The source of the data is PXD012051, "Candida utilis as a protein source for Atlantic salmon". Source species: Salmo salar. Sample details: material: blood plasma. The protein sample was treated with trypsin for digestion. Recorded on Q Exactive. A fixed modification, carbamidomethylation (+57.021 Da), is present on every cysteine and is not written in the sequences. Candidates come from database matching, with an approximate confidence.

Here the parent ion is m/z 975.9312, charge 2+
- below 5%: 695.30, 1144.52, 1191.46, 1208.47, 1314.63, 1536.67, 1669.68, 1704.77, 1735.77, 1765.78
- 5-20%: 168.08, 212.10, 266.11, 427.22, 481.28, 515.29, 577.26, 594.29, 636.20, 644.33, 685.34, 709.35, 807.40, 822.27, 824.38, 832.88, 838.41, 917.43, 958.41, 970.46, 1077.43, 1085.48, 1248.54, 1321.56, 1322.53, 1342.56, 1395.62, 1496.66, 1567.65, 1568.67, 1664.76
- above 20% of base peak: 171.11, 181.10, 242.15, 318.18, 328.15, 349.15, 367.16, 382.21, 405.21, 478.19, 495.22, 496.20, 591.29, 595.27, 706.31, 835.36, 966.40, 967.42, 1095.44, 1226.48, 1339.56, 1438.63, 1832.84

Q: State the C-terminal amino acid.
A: Lysine, written K.

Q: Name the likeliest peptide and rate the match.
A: QGPTEVLMEMEDWSGNK
Certainty: secure

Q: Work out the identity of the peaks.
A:
mz,ion
168.08,b2-H2O
266.11,b3-NH3
318.18,y3
328.15,int. PTE
367.16,b4-NH3
405.21,y4
427.22,int. PTEV
495.22,b5-H2O
496.20,b5-NH3
591.29,y5
594.29,b6-H2O
595.27,b6-NH3
706.31,y6
835.36,y7
838.41,b8-H2O
966.40,y8
967.42,precursor-NH3^2
1077.43,y9-H2O
1095.44,y9
1208.47,y10-H2O
1226.48,y10
1321.56,y11-H2O
1322.53,y11-NH3
1339.56,y11
1342.56,b12-H2O
1438.63,y12
1765.78,y15

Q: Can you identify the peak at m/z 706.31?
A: The identity of the m/z 706.31 peak is y6: the last 6 residues (DWSGNK), charge 1+.